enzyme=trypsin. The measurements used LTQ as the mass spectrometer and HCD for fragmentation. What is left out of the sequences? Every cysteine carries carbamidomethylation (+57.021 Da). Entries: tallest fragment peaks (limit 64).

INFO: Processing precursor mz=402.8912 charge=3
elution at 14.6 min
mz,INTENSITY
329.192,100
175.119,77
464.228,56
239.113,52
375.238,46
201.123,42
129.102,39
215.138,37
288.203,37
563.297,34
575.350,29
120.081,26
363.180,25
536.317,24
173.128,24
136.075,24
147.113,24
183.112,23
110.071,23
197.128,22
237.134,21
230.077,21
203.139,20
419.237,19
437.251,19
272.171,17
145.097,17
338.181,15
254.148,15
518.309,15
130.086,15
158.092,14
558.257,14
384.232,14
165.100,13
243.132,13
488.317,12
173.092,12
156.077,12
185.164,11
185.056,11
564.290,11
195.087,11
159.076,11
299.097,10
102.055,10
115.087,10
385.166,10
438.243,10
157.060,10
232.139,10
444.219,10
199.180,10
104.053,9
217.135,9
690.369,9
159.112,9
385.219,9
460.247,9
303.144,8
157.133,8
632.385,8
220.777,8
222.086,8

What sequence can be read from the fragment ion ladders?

The neutral mass is 1205.652 Da for the 3+ precursor at m/z 402.8912.

Start at 19.018 (water plus a proton) and follow the y series from the C-terminus:
y1 175.119: +156.101 = R
y2 232.139: +57.020 = G
y3 329.192: +97.053 = P
y4 444.219: +115.027 = D
y5 558.257: +114.038 = N
From the final y ion to the full peptide (MH+): 648.40 = a stretch of undetermined residues

b series, read from the N-terminus, starting from a proton (1.007):
b2 237.134: +236.127 = a gap (could be H + V, in either order)
b3 338.181: +101.047 = T
b4 437.251: +99.070 = V
b5 536.317: +99.066 = V

The complement of y 558.257 lies 113.09 from b 536.317: L/I

From these steps alone: {236.127}TVVLNDPGR. Any L could be I.

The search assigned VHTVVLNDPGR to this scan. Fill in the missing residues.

Gap 236.127 -> VH (236.127)
Peptide mass: 1205.652 Da (calculated).

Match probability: 0.99
Interpreted peaks:
- 329.192: y_3
- 175.119: y_1
- 536.317: b_5
- 110.071: imm. H
- 237.134: b_2
- 419.237: b_4-H2O
- 437.251: b_4
- 338.181: b_3
- 518.309: b_5-H2O
- 158.092: y_1-NH3
- 558.257: y_5
- 165.100: y_3²⁺
- 232.139: y_2
- 444.219: y_4